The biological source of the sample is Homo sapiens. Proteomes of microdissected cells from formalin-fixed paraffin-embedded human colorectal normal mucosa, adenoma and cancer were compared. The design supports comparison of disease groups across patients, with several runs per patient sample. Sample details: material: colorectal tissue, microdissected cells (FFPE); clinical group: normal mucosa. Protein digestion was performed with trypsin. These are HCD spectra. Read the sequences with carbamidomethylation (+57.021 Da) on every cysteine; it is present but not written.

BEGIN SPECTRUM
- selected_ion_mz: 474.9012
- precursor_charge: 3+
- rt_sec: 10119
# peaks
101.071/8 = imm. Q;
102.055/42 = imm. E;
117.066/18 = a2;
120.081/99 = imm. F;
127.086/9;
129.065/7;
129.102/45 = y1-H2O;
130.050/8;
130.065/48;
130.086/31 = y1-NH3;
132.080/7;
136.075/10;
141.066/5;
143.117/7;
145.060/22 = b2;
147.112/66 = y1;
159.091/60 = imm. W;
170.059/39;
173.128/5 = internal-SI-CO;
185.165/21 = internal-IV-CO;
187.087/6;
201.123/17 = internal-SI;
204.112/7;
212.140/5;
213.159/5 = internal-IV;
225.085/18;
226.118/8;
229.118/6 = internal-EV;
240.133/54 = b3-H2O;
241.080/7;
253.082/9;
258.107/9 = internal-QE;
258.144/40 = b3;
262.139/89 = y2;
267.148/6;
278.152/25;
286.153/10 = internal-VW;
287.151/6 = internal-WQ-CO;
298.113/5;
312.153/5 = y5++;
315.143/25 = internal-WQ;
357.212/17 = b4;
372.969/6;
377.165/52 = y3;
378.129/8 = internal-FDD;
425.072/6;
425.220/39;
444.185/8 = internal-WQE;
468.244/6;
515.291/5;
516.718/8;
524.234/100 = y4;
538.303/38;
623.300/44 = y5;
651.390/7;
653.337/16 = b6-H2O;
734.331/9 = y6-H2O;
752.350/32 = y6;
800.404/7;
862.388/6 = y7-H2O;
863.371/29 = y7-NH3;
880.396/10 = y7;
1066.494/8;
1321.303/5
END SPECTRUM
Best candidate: GSIVWQEVFDDK
How sure: 99%
Mods: none
Calculated mass: 1421.6827 Da
Precursor error: -0.6 ppm
Explained intensity: 73%
From protein: Beta-hexosaminidase subunit beta (HEXB, P07686)
Organism: Homo sapiens
Order taken from the database: G1-S2